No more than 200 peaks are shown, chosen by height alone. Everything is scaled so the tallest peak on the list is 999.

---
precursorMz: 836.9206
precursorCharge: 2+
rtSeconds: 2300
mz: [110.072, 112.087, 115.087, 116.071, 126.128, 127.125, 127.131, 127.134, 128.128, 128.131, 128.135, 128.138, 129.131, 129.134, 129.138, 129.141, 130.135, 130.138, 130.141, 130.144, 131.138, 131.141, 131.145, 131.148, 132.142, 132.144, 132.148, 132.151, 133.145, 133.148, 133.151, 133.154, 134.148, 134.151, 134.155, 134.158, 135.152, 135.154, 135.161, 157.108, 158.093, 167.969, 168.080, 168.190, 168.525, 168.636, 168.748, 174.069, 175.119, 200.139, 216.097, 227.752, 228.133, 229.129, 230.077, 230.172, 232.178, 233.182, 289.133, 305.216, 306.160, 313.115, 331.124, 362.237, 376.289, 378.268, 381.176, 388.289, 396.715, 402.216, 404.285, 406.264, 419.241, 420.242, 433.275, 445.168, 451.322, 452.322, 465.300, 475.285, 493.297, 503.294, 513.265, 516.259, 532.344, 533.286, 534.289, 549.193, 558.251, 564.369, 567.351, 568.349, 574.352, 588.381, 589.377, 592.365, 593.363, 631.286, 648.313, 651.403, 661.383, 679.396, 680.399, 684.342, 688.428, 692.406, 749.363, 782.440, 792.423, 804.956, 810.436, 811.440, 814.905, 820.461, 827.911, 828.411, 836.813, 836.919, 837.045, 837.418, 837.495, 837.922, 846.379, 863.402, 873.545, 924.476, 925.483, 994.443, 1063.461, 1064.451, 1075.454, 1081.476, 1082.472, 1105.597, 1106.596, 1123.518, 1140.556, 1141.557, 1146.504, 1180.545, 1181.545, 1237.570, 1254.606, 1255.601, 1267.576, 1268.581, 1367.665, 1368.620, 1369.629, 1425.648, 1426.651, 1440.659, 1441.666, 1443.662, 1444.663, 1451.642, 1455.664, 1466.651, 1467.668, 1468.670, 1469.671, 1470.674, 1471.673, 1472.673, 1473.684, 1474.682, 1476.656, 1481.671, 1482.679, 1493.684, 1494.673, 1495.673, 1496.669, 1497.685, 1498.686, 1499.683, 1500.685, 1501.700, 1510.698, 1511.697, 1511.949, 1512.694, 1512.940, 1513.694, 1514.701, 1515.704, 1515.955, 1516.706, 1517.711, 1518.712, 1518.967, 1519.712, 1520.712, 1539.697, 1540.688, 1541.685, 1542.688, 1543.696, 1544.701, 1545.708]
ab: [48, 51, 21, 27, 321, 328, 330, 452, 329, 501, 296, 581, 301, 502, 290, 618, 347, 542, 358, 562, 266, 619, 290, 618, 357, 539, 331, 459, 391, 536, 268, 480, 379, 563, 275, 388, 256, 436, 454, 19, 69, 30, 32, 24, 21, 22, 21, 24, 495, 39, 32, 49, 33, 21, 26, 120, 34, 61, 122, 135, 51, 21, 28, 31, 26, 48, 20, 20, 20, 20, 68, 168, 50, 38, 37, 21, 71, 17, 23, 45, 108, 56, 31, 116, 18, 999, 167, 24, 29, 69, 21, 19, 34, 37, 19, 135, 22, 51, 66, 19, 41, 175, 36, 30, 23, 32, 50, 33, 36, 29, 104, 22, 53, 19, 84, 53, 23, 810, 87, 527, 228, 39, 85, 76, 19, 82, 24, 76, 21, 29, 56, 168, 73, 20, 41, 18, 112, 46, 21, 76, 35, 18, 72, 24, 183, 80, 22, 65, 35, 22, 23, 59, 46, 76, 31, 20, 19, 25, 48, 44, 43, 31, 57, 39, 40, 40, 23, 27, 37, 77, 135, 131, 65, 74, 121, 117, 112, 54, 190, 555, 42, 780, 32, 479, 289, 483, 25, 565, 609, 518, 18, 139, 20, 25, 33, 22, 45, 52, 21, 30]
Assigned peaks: immonium R-NH3 (112.087), tag reporter (126.128), tag reporter (127.125), tag reporter (127.131), tag reporter (127.134), tag reporter (128.128), tag reporter (128.131), tag reporter (128.135), tag reporter (128.138), tag reporter (129.131), tag reporter (129.134), tag reporter (129.138), tag reporter (129.141), tag reporter (130.135), tag reporter (130.138), tag reporter (130.141), tag reporter (130.144), tag reporter (131.138), tag reporter (131.141), tag reporter (131.145), tag reporter (131.148), tag reporter (132.142), tag reporter (132.144), tag reporter (132.148), tag reporter (132.151), tag reporter (133.145), tag reporter (133.148), tag reporter (133.151), tag reporter (133.154), tag reporter (134.148), tag reporter (134.151), tag reporter (134.155), tag reporter (134.158), tag reporter (135.152), tag reporter (135.154), tag reporter (135.161), y1-H2O (157.108), y1-NH3 (158.093), y1 (175.119), int(NL-CO) (200.139), int(NT) (216.097), int(NL) (228.133), int(DN) (230.077), y2-NH3 (289.133), whole tag (305.216), y2 (306.160), int(NTD-H2O) (313.115), int(NTD) (331.124), a1 (378.268), y3-NH3 (402.216), b1 (406.264), y3 (419.241), int(NTDN) (445.168), a2 (465.300), b2-H2O (475.285), b2 (493.297), y4-NH3 (516.259), y4 (533.286), y4 isotope (534.289), a3 (564.369), b3-H2O (574.352), b3 (592.365), b3 isotope (593.363), y5-NH3 (631.286), y5 (648.313), a4 (651.403), b4-H2O (661.383), b4 (679.396), b4 isotope (680.399), y6 (749.363), a5 (782.440), b5-H2O (792.423), b5 (810.436), b5 isotope (811.440), precursor-H2O++ (827.911), precursor-H2O++ isotope (828.411), precursor++ (836.919), precursor++ isotope (837.418), precursor++ 2nd isotope (837.922), y7-NH3 (846.379), y7 (863.402), b6 (924.476), b6 isotope (925.483), y8 (994.443), y9-H2O (1063.461), y9-NH3 (1064.451), y9 (1081.476), y9 isotope (1082.472), b8-NH3 (1123.518), b8 (1140.556), b8 isotope (1141.557), y10 (1180.545), y10 isotope (1181.545), b9-NH3 (1237.570), b9 (1254.606), b9 isotope (1255.601), y11 (1267.576), y11 isotope (1268.581), b10 (1367.665)
Candidate: [+304.2071]-TSVSMNTDNLMR
Reliability: 99%
Modifications: a TMTpro tag on the N-terminus
Elemental formula: C61[13C]7H118N18[15N]2O24S2
Precursor error: +1.3 ppm
Intensity explained: 71%
Bonds covered: 11 of 11
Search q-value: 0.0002
From protein: DNA-directed RNA polymerase I subunit RPA2 (POLR1B, Q9H9Y6)
Position in protein: 407-418
Stretches of unproven order: none

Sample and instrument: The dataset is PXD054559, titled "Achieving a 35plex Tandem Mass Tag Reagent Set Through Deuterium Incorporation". Sample: Homo sapiens. Digest: trypsin. Which fragmentation method? HCD.